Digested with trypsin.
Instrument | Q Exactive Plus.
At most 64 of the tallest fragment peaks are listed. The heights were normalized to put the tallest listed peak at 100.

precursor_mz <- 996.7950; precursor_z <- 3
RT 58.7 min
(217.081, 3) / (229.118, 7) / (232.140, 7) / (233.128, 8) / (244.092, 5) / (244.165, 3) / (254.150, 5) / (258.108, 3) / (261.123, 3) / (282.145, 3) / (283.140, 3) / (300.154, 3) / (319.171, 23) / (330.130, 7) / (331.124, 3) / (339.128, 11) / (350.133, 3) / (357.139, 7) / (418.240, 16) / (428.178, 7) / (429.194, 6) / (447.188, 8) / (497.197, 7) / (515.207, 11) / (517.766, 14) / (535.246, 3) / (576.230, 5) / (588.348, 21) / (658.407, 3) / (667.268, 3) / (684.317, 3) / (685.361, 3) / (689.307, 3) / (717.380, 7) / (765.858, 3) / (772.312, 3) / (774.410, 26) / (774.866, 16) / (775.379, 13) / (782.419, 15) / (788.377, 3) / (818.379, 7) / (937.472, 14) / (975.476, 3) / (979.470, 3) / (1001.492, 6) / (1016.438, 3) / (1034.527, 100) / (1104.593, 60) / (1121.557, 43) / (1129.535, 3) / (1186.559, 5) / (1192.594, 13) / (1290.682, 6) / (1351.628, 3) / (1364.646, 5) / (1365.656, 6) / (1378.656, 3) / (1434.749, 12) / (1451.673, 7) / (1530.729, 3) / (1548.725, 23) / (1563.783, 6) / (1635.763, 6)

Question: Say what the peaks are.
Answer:
ion	m/z
y2	232.140
y3	319.171
y4	418.240
y6	588.348
y8	774.410
y9	937.472
y10	1034.527
y10(2+)	517.766
y11	1121.557
y12	1192.594
y13	1364.646
y14	1451.673
y15	1548.725
y15(2+)	774.866
y16	1635.763
y16(2+)	818.379
y15-H2O	1530.729
y15-H2O(2+)	765.858
int. SE	217.081
int. PY-CO	233.128
int. D[Carbamidomethyl]A	244.092
int. PY	261.123
int. EGI-H2O	282.145
int. EGI	300.154
int. SD[Carbamidomethyl]A	331.124
int. PSD[Carbamidomethyl]-H2O	339.128
int. SDF	350.133
int. PSD[Carbamidomethyl]	357.139
int. PSD[Carbamidomethyl]A	428.178
int. PYGE	447.188
int. PSD[Carbamidomethyl]AS	515.207
y13 13C	1365.656

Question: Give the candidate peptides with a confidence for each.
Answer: GNSDFSETTIISTSPSD[Carbamidomethyl]ASPYGEGIVSGR
Confidence: 90%

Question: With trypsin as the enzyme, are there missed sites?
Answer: None were missed.